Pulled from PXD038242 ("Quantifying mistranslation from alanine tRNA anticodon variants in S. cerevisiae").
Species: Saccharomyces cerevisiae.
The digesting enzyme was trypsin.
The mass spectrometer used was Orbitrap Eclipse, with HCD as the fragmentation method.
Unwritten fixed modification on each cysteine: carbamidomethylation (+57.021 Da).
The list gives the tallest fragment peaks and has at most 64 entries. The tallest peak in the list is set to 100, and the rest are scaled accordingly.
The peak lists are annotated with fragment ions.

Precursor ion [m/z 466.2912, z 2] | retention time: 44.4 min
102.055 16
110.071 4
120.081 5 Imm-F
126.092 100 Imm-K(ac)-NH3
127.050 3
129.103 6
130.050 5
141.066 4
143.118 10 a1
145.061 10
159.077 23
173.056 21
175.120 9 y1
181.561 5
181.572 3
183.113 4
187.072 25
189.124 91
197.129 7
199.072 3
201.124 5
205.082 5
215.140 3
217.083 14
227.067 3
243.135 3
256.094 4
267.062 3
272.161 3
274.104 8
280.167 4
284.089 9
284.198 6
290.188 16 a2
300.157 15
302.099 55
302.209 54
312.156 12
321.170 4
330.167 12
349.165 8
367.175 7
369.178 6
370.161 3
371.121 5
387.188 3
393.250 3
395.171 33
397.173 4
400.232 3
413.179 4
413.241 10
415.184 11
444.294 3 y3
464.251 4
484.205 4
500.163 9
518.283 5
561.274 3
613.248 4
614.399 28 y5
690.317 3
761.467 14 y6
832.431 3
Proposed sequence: K[Acetyl]FGLVK[Acetyl]R, possible
Observed mass: 930.568 Da